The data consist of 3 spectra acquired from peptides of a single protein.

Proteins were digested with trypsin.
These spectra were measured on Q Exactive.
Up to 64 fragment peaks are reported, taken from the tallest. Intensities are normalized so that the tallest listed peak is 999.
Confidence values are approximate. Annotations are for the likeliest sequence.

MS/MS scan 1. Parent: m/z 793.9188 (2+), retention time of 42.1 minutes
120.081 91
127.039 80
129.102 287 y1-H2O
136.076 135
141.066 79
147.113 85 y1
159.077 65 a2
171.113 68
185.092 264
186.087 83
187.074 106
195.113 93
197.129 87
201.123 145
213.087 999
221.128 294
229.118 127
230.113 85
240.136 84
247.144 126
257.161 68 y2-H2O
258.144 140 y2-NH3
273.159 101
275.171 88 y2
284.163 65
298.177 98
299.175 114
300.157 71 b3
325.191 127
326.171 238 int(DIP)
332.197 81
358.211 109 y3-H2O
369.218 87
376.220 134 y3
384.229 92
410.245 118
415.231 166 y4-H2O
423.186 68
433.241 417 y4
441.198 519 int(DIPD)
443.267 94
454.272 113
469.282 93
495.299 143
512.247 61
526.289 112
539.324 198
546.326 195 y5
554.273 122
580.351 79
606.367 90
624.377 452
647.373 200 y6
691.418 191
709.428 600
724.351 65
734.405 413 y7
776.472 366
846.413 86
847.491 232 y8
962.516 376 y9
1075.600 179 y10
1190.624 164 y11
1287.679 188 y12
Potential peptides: {"ADIPDIDLSTIGTQK": 0.99}

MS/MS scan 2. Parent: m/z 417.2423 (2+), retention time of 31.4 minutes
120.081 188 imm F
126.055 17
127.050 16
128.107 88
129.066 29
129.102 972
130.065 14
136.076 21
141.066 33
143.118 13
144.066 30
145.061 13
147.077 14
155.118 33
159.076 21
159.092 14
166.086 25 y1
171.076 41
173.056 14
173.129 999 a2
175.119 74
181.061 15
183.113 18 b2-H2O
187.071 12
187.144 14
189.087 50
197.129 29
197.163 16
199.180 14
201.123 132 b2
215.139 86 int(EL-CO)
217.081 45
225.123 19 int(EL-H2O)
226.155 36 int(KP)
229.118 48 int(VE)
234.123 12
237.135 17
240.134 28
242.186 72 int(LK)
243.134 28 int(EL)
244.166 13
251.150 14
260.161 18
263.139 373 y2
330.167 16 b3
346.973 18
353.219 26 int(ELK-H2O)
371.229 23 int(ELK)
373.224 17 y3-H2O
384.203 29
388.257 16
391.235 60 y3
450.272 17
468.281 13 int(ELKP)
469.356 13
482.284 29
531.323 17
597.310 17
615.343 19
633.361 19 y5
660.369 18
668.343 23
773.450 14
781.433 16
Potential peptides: {"TVELKPF": 0.95}

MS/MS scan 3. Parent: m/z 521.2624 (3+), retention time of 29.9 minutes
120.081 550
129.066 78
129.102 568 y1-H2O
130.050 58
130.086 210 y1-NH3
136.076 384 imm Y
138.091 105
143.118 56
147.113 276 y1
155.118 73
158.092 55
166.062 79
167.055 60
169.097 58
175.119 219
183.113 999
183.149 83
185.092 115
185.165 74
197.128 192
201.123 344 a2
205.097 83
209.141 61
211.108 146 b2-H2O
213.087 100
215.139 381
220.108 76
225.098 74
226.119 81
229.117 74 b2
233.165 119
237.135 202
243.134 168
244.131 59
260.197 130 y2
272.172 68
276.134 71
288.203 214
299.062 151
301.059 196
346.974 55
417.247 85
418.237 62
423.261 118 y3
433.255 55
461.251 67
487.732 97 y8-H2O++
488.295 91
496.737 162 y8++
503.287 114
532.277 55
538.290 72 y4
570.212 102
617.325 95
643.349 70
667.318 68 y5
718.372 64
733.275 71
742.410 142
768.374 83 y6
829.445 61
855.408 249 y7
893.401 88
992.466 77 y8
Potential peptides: {"EVEIVHSTEDYLK": 0.99}

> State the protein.
Phosphoglucomutase (AA0117_g12174, A0A177DAP4, Alternaria alternata).

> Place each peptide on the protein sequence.
TVELKPF (5-11), ADIPDIDLSTIGTQK (157-171), EVEIVHSTEDYLK (176-188).

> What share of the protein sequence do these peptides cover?
Coverage: 35 of 554 residues, 6%.